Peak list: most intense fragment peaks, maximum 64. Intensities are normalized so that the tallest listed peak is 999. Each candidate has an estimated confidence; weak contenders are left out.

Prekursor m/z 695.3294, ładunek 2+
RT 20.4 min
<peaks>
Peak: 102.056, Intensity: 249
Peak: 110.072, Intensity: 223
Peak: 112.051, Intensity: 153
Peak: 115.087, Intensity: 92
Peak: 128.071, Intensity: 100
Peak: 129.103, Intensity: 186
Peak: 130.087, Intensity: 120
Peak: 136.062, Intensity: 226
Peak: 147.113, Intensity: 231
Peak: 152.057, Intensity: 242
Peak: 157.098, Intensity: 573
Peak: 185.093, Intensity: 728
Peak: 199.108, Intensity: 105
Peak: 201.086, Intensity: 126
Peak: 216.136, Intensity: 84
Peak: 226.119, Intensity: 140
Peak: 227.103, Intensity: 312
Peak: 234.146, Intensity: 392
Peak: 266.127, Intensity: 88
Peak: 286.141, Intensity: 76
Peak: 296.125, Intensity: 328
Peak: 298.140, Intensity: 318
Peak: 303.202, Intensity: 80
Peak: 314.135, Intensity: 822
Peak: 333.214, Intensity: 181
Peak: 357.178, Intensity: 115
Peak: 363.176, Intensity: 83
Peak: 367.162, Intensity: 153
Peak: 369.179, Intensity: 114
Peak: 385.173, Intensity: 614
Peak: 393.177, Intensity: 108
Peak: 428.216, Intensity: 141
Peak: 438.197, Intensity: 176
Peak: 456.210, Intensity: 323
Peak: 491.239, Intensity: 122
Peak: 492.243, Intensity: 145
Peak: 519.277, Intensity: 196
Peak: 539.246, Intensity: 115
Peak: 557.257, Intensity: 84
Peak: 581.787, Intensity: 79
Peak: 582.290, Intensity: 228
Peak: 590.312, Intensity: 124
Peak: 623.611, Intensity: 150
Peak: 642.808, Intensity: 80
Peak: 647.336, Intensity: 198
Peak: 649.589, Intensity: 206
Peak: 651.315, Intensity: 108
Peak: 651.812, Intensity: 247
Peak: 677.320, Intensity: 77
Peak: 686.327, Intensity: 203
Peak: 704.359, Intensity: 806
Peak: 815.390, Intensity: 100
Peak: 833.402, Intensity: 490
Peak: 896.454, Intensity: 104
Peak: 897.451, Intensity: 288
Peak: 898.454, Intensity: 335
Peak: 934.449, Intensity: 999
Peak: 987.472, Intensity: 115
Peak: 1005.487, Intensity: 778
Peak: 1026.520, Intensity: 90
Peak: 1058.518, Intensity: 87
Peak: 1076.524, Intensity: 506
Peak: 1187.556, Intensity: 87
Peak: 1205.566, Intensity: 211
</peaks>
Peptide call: SPEAATEGGAGEVSK
ID confidence: 0.99
Modifications: none; Elemental formula: C56H92N16O25; Monoisotopic mass: 1388.6420 Da; Mass error: +1.6 ppm; Matched intensity: 77%; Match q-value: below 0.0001; Taxon: Homo sapiens; Observed mass: 1388.644 Da; Stretches of unproven order: G11-E12
Peak identities:
<peaks>
Peak: 102.056, Intensity: 249 = E immonium
Peak: 110.072, Intensity: 223 = ?
Peak: 112.051, Intensity: 153 = ?
Peak: 115.087, Intensity: 92 = ?
Peak: 128.071, Intensity: 100 = ?
Peak: 129.103, Intensity: 186 = y1-H2O
Peak: 130.087, Intensity: 120 = y1-NH3
Peak: 136.062, Intensity: 226 = ?
Peak: 147.113, Intensity: 231 = y1
Peak: 152.057, Intensity: 242 = ?
Peak: 157.098, Intensity: 573 = a2
Peak: 185.093, Intensity: 728 = b2
Peak: 199.108, Intensity: 105 = PE-CO internal
Peak: 201.086, Intensity: 126 = EA internal
Peak: 216.136, Intensity: 84 = y2-H2O
Peak: 226.119, Intensity: 140 = ?
Peak: 227.103, Intensity: 312 = PE internal
Peak: 234.146, Intensity: 392 = y2
Peak: 266.127, Intensity: 88 = ?
Peak: 286.141, Intensity: 76 = a3
Peak: 296.125, Intensity: 328 = b3-H2O
Peak: 298.140, Intensity: 318 = PEA internal
Peak: 303.202, Intensity: 80 = ?
Peak: 314.135, Intensity: 822 = b3
Peak: 333.214, Intensity: 181 = y3
Peak: 357.178, Intensity: 115 = a4
Peak: 363.176, Intensity: 83 = ?
Peak: 367.162, Intensity: 153 = b4-H2O
Peak: 369.179, Intensity: 114 = PEAA internal
Peak: 385.173, Intensity: 614 = b4
Peak: 393.177, Intensity: 108 = ?
Peak: 428.216, Intensity: 141 = a5
Peak: 438.197, Intensity: 176 = b5-H2O
Peak: 456.210, Intensity: 323 = b5
Peak: 491.239, Intensity: 122 = ?
Peak: 492.243, Intensity: 145 = ?
Peak: 519.277, Intensity: 196 = y5
Peak: 539.246, Intensity: 115 = b6-H2O
Peak: 557.257, Intensity: 84 = b6
Peak: 581.787, Intensity: 79 = ?
Peak: 582.290, Intensity: 228 = ?
Peak: 590.312, Intensity: 124 = y6
Peak: 623.611, Intensity: 150 = ?
Peak: 642.808, Intensity: 80 = y14-H2O^2
Peak: 647.336, Intensity: 198 = y7
Peak: 649.589, Intensity: 206 = ?
Peak: 651.315, Intensity: 108 = ?
Peak: 651.812, Intensity: 247 = y14^2
Peak: 677.320, Intensity: 77 = ?
Peak: 686.327, Intensity: 203 = prec-H2O^2
Peak: 704.359, Intensity: 806 = y8
Peak: 815.390, Intensity: 100 = y9-H2O
Peak: 833.402, Intensity: 490 = y9
Peak: 896.454, Intensity: 104 = ?
Peak: 897.451, Intensity: 288 = ?
Peak: 898.454, Intensity: 335 = ?
Peak: 934.449, Intensity: 999 = y10
Peak: 987.472, Intensity: 115 = y11-H2O
Peak: 1005.487, Intensity: 778 = y11
Peak: 1026.520, Intensity: 90 = ?
Peak: 1058.518, Intensity: 87 = y12-H2O
Peak: 1076.524, Intensity: 506 = y12
Peak: 1187.556, Intensity: 87 = y13-H2O
Peak: 1205.566, Intensity: 211 = y13
</peaks>

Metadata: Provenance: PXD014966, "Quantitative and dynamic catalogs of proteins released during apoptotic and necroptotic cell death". The sample comes from Homo sapiens. Sample details: time: 3 h; method: label-free. Proteins were cut into peptides with trypsin. Ion dissociation was performed by HCD.